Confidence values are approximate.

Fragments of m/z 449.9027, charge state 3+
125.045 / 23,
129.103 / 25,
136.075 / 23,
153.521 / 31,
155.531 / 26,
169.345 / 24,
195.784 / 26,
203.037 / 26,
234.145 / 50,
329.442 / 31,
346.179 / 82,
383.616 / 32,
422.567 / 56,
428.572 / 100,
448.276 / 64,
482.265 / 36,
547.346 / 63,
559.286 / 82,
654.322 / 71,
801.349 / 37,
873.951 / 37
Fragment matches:
y(2) 234.145
y(4) 448.276
y(5) 547.346
b(4) 482.265
b(6) 654.322
b(7) 801.349
y(1)-H2O 129.103
prec-CH4SO³⁺ 428.572
Peptide candidates:
* VREPDGM(+15.99)VTLSK (90%)
PTMs: oxidation on M7
Formula: C56H98N16O20S
Backbone bonds with an ion: 5 of 11

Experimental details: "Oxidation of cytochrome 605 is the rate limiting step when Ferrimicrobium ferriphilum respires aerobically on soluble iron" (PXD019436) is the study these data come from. Material from Ferrimicrobium acidiphilum DSM 19497 was analysed. Conditions of this sample: strain: DSM 19497; material: cells. Protein digestion was performed with trypsin. Instrument: Orbitrap Fusion; fragmentation: HCD.